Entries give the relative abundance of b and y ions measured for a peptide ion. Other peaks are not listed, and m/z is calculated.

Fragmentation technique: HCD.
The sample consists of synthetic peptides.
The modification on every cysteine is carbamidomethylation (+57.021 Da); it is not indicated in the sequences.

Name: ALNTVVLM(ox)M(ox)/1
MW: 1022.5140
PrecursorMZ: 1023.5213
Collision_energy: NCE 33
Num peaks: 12
166.053 100 y1
185.128 70 b2
299.171 120 b3
313.089 999 y2
400.219 340 b4
426.173 639 y3
499.287 310 b5
525.241 260 y4
598.356 210 b6
624.310 40 y5
711.440 50 b7
858.475 20 b8

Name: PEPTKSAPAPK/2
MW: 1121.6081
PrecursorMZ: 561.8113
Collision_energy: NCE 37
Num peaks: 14
147.113 90 y1
227.103 609 b2
244.166 829 y2
315.203 70 y3
349.713 40 y7++
400.237 120 y8++
412.255 420 y4
448.764 699 y9++
483.293 160 y5
570.325 350 y6
698.420 320 y7
799.467 290 y8
896.520 999 y9
1025.563 40 y10

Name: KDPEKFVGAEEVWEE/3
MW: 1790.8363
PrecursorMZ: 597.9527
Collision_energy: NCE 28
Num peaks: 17
148.060 609 y1
244.129 130 b2
277.103 140 y2
463.182 70 y3
470.225 50 b4
551.282 30 b10++
598.320 999 b5
615.804 340 b11++
665.338 500 b12++
745.388 40 b6
758.378 280 b13++
822.899 180 b14++
844.456 50 b7
972.515 20 b9
1101.557 20 b10
1230.600 50 b11
1329.668 70 b12

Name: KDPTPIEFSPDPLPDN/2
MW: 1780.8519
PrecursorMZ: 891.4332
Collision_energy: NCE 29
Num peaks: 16
133.061 10 y1
244.129 30 b2
248.088 70 y2
345.140 999 y3
442.230 60 b4
458.225 10 y4
555.277 80 y5
652.366 30 b6
662.825 20 b12++
767.357 40 y7
781.409 40 b7
854.389 40 y8
928.477 50 b8
1015.509 50 b9
1227.589 90 b11
1437.726 120 b13

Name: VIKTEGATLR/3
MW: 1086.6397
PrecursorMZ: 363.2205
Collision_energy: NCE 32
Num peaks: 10
175.119 370 y1
213.160 30 b2
288.203 140 y2
389.251 220 y3
438.251 180 y8++
460.288 70 y4
517.309 400 y5
646.352 350 y6
747.400 999 y7
875.495 60 y8

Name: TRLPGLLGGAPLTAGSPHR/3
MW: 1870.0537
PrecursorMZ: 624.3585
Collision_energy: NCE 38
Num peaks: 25
175.119 380 y1
186.124 20 b3++
258.156 50 b2
319.703 50 b6++
371.240 30 b3
376.245 30 b7++
404.756 90 b8++
409.231 160 y3
433.266 70 b9++
468.257 90 y9++
496.263 80 y4
525.314 120 b5
553.284 480 y5
624.321 819 y6
638.398 480 b6
725.369 999 y7
751.482 100 b7
808.504 20 b8
838.453 300 y8
865.525 420 b9
935.506 569 y9
936.562 719 b10
1063.564 20 y11
1120.586 70 y12
1146.699 20 b12